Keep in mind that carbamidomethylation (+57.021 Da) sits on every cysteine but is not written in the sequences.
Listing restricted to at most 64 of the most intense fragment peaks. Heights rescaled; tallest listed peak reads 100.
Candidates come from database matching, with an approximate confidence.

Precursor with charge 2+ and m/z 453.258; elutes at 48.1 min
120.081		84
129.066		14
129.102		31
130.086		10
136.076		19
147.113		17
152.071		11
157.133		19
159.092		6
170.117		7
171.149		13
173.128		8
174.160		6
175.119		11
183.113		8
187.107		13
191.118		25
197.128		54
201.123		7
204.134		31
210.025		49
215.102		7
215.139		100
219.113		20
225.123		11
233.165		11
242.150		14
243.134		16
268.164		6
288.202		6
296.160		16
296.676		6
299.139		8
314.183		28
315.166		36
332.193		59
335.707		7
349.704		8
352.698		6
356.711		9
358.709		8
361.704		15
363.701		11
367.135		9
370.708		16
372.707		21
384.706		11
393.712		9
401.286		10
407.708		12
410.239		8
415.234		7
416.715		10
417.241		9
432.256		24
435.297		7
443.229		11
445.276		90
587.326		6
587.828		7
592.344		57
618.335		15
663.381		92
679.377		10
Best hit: EIAFIQGK
Probability: 99%
Calculated mass: 904.5018 Da
Bond coverage: 6 of 7
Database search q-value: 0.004
Protein: NAD(P)H quinone oxidoreductase PST3 (PST3, A0A1D8PT02)
Residues: 184-191
Taxon: Candida albicans
Order not shown by the fragments: E1-I2
Peak identities: a2 215.139; y6 663.381; y4 445.276; imm. F 120.081; y3 332.193; y5 592.344; y3-NH3 315.166; y2 204.134; y1-H2O 129.102; y3-H2O 314.183; internal-AF-CO 191.118; internal-AF 219.113; y1 147.113; b2 243.134; b3-H2O 296.160; internal-IQ 242.150; y2-NH3 187.107; b4-H2O 443.229; b2-H2O 225.123; y1-NH3 130.086; y5 2+ 296.676

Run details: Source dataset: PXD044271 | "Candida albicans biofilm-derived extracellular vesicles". The biological material was derived from Candida albicans. Recorded for this sample: strain: SC5314; material: biofilm-derived extracellular vesicles; medium: RPMI 1640 with HEPES; time: 48 h biofilm growth. The enzyme used for digestion was trypsin. Acquired on Q Exactive HF.